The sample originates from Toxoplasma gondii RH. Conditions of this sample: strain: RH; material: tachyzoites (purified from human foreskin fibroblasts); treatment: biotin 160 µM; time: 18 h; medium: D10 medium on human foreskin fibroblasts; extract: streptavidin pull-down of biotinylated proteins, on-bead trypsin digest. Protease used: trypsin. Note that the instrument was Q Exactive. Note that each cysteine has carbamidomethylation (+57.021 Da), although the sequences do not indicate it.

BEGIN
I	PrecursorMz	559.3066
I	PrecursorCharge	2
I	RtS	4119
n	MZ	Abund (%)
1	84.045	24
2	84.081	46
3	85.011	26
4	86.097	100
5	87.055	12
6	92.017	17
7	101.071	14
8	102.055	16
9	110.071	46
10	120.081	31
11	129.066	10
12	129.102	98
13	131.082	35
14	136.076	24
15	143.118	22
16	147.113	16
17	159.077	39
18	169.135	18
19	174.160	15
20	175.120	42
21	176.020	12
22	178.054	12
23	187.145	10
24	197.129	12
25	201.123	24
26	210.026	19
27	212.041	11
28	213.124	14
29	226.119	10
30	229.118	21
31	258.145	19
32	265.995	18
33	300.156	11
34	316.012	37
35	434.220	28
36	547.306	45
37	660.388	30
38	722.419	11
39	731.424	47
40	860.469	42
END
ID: SAVEALLMQR, almost certain
Molecular formula: C47H84N14O15S | Theoretical neutral mass: 1116.5961 Da | Mass error: +2.3 ppm | Share of listed intensity explained: 45% | Cleavages seen: 7 of 9 | Protein: Nucleoporin autopeptidase (BN1205_074610, B6KBH4) | Species: Toxoplasma gondii | Order not shown by the fragments: S1-A2, M8-Q9
Peak identities: {"84.045": "imm(E-H2O)", "86.097": "imm(L/I)", "101.071": "imm(Q)", "102.055": "imm(E)", "131.082": "a2", "159.077": "b2", "175.120": "y1", "258.145": "b3", "300.156": "int AVE", "434.220": "y3", "547.306": "y4", "660.388": "y5", "731.424": "y6", "860.469": "y7"}